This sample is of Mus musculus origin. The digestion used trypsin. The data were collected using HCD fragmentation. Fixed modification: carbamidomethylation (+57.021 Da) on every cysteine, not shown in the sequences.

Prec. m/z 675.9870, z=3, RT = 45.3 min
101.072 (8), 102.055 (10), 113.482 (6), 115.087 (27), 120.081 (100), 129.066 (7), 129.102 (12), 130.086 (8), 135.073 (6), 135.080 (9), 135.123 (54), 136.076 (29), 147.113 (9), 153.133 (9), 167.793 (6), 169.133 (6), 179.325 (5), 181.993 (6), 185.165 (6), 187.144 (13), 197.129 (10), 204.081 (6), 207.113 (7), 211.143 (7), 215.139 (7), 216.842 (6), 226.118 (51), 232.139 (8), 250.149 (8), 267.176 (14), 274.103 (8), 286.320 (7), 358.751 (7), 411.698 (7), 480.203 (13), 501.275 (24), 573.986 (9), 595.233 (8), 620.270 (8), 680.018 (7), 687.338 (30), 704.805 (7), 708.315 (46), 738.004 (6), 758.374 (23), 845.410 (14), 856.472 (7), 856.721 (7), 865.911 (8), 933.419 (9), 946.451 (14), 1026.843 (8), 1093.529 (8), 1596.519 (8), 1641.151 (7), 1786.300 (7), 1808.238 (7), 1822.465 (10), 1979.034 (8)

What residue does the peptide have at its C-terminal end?
The residue is lysine (K).

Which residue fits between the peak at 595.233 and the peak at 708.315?
Measured gap 113.082 versus residue mass 113.084: a match to leucine or isoleucine (L/I).

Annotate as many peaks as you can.
153.133 (y_1 +K(+6.02)); 267.176 (y_2 +N); 501.275 (y_4 +SF); 687.338 (y_6 +GE); 758.374 (y_7 +A); 845.410 (y_8 +S); 946.451 (y_9 +T); 1093.529 (y_10 +F); 250.149 (b_2 +DK(+6.02)); 480.203 (b_4 +DD); 595.233 (b_5 +D); 708.315 (b_6 +L); 933.419 (b_8 +PQ); 135.123 (y_1-H2O); 232.139 (b_2-H2O); 129.066 (internal-AG); 211.143 (internal-LP); 226.118 (internal-PQ); 274.103 (internal-GES); 101.072 (immonium Q); 102.055 (immonium E); 120.081 (immonium F)

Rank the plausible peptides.
- DK(+6.02)DDDLPQFTSAGESFNK(+6.02), 0.99